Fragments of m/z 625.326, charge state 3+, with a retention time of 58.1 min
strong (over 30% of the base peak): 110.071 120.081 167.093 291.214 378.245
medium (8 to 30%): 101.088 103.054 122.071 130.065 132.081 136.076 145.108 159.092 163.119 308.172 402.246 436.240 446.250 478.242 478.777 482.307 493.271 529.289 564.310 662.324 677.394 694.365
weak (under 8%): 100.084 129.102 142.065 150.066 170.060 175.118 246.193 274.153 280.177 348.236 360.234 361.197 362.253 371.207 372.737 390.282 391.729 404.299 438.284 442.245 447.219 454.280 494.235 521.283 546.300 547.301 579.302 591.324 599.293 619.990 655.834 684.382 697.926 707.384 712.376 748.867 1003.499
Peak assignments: {"Imm-H": 110.071, "Imm-F": 120.081, "Imm-Y": 136.076, "whole tag": 145.108, "H(+57.02)L-CO internal": 280.177, "y1": 291.214, "H(+57.02)L internal": 308.172, "y2-H2O": 360.234, "y2": 378.245, "y6(2+)": 436.240, "b3-H2O": 446.250, "y3": 493.271, "H(+57.02)LAD internal": 494.235, "y4-H2O": 546.300, "b4-H2O": 547.301, "y4": 564.310, "b8(2+)": 599.293, "b9(2+)": 655.834, "y5": 677.394, "a5": 684.382, "b5-H2O": 694.365, "b5": 712.376, "b11(2+)": 748.867, "b7": 1003.499}
Call: (+144.10)-FATTFYQH(+57.02)LADSK(+144.10), probability 90%
Mods: an iTRAQ 4-plex tag on the N-terminus, carbamidomethylation on H8 and an iTRAQ 4-plex tag on K13
Theoretical neutral mass: 1872.9614 Da
Matched intensity: 54%
Cleavages seen: 7 of 12
Observed mass: 1872.956 Da
Order not fixed by the main ion series: F1-F5, Y6-Q7

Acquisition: Organism: Homo sapiens. Sample conditions: material: brain vessel tissue; groups in itraq mix: control and three intracranial aneurysm subgroups (pooled). Peptides were generated by digestion with trypsin. Fragment spectra were generated by HCD and measured on LTQ Orbitrap.